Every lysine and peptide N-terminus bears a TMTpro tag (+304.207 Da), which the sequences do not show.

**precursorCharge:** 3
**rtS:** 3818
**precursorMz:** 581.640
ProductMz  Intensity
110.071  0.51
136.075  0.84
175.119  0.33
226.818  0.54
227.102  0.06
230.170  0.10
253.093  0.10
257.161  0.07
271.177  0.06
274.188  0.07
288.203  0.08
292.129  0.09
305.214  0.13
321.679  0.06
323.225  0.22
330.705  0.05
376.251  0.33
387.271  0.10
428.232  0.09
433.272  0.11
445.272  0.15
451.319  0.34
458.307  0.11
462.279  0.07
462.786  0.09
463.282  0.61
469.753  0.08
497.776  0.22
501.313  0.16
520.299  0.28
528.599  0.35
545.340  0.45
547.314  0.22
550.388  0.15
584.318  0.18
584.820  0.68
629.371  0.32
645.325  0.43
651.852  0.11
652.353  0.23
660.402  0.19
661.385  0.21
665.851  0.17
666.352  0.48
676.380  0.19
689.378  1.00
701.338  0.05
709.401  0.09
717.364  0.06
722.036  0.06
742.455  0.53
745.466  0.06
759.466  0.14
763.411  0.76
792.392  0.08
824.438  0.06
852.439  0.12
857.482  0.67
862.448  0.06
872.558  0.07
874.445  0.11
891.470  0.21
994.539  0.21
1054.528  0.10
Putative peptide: ASPEYQSMSALVR (confidence 99%)
Modified residues: only the fixed ones
Molecular formula: C69[13C]7H124N18[15N]2O24S
Calculated monoisotopic mass: 1741.8994 Da
Explained intensity: 40%
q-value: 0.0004
Protein match: Sensory/regulatory protein RpfC (Bd3430, Q6MHV5)
Taxon: Bdellovibrio bacteriovorus
Order not shown by the fragments: P3-E4
What each peak is:
ion	m/z
b4+	689.378
Y immonium	136.075
y7+	763.411
b2+	463.282
y5+	545.340
b1+	376.251
y1+	175.119
a4+	661.385
y8+	891.470
y6+	676.380
b2-H2O+	445.272
intact tag	305.214
b5+	852.439
y4+	458.307
y8-NH3+	874.445
y3+	387.271
y9+	1054.528
y2+	274.188
y2-NH3+	257.161

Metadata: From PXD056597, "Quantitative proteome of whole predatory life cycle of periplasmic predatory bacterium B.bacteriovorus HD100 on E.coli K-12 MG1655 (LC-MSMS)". Sample organism: Bdellovibrio bacteriovorus HD100. Sample details: strain: HD100 and K-12 MG1655; material: cell pellet; genotype: wild type; medium: Ca/HEPES buffer. The proteins underwent trypsin digestion. The instrument used was Orbitrap Fusion Lumos.